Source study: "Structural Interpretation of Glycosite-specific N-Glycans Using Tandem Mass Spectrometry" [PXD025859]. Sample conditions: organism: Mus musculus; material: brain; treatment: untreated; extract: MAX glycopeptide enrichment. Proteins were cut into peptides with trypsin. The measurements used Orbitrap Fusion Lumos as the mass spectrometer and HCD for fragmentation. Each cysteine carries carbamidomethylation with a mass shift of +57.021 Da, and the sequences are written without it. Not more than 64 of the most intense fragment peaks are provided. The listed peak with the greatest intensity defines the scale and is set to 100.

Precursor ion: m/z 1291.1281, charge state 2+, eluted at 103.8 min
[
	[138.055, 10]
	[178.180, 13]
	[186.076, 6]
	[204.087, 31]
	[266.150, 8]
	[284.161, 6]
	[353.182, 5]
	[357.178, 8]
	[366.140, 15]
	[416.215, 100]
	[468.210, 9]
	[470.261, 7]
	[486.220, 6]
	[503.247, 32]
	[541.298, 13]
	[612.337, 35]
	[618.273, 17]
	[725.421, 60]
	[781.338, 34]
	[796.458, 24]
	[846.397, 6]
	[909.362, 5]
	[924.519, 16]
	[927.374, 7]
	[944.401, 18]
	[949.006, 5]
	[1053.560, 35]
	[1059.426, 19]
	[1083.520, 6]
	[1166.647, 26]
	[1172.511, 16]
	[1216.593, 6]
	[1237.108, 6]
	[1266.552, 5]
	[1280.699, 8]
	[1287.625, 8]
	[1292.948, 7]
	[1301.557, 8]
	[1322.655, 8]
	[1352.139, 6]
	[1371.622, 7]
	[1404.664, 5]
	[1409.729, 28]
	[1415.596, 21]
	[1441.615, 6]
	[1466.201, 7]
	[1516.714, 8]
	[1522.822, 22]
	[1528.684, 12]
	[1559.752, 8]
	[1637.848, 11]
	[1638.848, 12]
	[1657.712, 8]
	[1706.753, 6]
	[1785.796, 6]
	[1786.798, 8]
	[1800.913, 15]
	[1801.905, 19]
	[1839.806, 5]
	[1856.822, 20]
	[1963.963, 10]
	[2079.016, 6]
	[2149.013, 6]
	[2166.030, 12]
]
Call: VEQIAAIAQELNELDYYDSPSVN (confidence 99%)
Chemical formula: C113H173N27O42 | Monoisotopic mass: 2580.2231 Da | Precursor mass error: +7.2 ppm | Cleavages seen: 17 of 22 | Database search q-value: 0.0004 | Specificity: one end was not made by the enzyme
Fragment annotation: 266.150 (PSV-H2O internal), 284.161 (PSV internal), 357.178 (b3), 416.215 (y4), 470.261 (b4), 486.220 (y5-NH3), 503.247 (y5), 541.298 (b5), 612.337 (b6), 618.273 (y6), 725.421 (b7), 781.338 (y7), 796.458 (b8), 924.519 (b9), 927.374 (y8-NH3), 944.401 (y8), 1053.560 (b10), 1059.426 (y9), 1166.647 (b11), 1172.511 (y10), 1280.699 (b12), 1301.557 (y11), 1409.729 (b13), 1415.596 (y12), 1522.822 (b14), 1528.684 (y13), 1637.848 (b15), 1638.848 (b15 isotope), 1657.712 (y14), 1785.796 (y15), 1786.798 (y15 isotope), 1800.913 (b16), 1801.905 (b16 isotope), 1839.806 (y16-NH3), 1856.822 (y16), 1963.963 (b17), 2149.013 (b19-NH3), 2166.030 (b19)